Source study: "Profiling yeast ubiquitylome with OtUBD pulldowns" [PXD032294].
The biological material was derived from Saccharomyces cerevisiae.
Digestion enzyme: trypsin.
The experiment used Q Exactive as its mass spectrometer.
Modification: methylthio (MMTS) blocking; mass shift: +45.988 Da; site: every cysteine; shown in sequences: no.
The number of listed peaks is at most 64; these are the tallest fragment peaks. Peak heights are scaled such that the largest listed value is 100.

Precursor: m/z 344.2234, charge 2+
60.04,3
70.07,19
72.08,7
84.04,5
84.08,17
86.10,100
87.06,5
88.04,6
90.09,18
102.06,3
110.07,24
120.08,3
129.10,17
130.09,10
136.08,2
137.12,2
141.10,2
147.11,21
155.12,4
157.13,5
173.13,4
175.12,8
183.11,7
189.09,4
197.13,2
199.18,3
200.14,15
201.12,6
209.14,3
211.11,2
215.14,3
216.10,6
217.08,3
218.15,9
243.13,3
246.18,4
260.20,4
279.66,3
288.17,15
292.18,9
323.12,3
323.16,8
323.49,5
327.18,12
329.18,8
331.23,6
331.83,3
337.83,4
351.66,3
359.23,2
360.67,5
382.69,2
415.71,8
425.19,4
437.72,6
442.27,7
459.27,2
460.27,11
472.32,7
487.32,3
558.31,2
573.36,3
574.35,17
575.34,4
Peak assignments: 147.11 y1 +K, 218.15 y2 +A, 331.23 y3 +I, 487.32 y5 +GV, 574.35 y6 +S, 201.12 b2 +LS, 129.10 y1-18, 130.09 y1-17, 200.14 y2-18, 183.11 b2-18, 173.13 a2, 60.04 imm. S, 72.08 imm. V, 84.08 imm. K-17, 86.10 imm. L/I
Candidates:
1. LSGVIAK (fairly high, 95%)
Calculated monoisotopic mass: 686.4327 Da; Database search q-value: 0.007; Source protein: Probable serine/threonine-protein kinase KKQ8 (KKQ8, P36004); Position in protein: 273-279; Measured neutral mass: 686.432 Da